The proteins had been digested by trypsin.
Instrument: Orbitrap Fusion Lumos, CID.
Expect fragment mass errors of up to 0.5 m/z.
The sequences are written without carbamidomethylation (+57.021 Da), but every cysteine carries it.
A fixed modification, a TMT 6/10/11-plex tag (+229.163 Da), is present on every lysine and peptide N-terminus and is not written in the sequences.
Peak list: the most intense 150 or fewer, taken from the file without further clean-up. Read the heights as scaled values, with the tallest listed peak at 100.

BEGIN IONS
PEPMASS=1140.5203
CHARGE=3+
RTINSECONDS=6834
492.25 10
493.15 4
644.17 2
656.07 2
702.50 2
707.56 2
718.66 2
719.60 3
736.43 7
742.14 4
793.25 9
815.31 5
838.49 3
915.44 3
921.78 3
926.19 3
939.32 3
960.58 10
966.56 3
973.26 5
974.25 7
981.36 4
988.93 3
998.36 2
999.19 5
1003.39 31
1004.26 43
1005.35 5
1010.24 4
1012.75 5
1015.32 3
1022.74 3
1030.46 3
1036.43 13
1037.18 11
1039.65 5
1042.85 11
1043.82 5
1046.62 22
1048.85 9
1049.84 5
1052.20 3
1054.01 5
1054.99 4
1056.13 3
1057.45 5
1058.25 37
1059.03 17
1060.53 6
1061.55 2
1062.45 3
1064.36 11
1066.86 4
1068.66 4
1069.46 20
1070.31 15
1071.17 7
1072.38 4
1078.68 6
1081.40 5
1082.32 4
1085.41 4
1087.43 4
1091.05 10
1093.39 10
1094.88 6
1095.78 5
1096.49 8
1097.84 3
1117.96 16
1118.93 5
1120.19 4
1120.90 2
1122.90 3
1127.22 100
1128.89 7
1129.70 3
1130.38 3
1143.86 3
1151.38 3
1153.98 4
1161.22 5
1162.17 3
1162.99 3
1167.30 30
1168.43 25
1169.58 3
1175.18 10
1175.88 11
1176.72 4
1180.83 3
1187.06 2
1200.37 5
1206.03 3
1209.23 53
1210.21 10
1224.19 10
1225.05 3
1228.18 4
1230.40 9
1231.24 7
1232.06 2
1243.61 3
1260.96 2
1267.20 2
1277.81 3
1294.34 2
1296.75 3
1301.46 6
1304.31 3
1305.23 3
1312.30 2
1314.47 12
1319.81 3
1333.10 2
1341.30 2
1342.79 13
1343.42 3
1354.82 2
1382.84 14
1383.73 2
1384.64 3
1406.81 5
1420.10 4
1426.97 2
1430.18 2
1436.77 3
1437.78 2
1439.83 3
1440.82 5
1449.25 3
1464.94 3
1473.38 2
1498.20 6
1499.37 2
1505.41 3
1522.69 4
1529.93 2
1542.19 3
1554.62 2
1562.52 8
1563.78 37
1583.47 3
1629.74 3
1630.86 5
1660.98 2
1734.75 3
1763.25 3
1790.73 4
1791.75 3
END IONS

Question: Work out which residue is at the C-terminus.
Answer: L/I, that is, leucine or isoleucine.

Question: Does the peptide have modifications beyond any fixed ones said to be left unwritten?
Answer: Yes, it carries phosphorylation on S10.

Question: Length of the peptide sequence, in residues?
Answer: It contains 29 residues.

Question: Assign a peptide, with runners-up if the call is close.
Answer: FDPFGPIGTS[Phospho]PPGPNPDHLPPPGYDDMYL
Certainty: fairly high

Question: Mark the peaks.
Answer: b_2 (492.25); b_2 iso1 (493.15); y_5 (656.07); b_5 (793.25); y_8 (973.26); b_7 (1003.39); y_19 2+ (1046.62); b_8 (1060.53); b_8 iso1 (1061.55); b_19-H2O 2+ (1117.96); b_19 2+ (1127.22); y_10 (1167.30); y_10 iso1 (1168.43); b_21-H3PO4 2+ (1175.18); b_20 2+ (1175.88); y_22 2+ (1209.23); b_21 2+ (1224.19); b_10-H3PO4 (1230.40); b_10-H3PO4 iso1 (1231.24); y_24 2+ (1314.47); y_25 2+ (1342.79); b_24 2+ (1382.84); b_12 (1522.69); y_14 (1629.74); b_15 (1790.73); b_15 iso1 (1791.75)

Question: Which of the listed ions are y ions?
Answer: y5, y8, y10, y14, y19, y22, y24 and y25.

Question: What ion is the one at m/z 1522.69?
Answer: Ion b_12 is the peak at m/z 1522.69: the first 12 residues (FDPFGPIGTSPP), charge 1+.

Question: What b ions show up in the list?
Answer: b2, b5, b7, b8, b12, b15, b19, b20, b21 and b24.